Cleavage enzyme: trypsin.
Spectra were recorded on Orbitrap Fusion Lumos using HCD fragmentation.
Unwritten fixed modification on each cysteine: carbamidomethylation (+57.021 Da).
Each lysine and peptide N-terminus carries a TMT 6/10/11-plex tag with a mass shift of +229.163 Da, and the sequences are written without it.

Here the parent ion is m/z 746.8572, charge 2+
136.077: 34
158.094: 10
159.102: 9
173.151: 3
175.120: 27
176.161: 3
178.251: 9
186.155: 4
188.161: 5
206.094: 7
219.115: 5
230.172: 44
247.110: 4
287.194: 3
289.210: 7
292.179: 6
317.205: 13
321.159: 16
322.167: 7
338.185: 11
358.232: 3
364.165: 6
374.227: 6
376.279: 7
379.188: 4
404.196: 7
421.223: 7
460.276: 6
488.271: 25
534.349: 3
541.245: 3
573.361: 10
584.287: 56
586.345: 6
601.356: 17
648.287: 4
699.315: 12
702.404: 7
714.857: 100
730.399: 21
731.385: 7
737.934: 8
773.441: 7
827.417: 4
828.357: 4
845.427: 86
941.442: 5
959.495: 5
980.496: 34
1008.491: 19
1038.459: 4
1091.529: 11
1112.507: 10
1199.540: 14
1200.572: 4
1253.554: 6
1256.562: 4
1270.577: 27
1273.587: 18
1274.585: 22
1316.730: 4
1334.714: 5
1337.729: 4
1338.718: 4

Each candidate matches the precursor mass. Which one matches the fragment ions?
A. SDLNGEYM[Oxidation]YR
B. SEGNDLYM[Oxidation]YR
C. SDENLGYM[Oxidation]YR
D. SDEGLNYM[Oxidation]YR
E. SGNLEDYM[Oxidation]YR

Choose E, SGNLEDYM[Oxidation]YR. Matched b and y ions by option: 6 for A, 6 for B, 6 for C, 7 for D and 10 for E.

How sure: 99%
Annotated peaks:
136.077  imm Y
158.094  y1-NH3
175.120  y1
230.172  intact tag
289.210  a1
317.205  b1
321.159  y2-NH3
338.185  y2
374.227  b2
421.223  y3-CH4SO
460.276  a3
488.271  b3
573.361  a4
584.287  y4-CH4SO
601.356  b4
648.287  y4
699.315  y5-CH4SO
702.404  a5
714.857  precursor-CH4SO++
730.399  b5
827.417  b6-H2O
828.357  y6-CH4SO
845.427  b6
941.442  y7-CH4SO
980.496  a7
1008.491  b7
1091.529  b8-CH4SO
1112.507  y9-CH4SO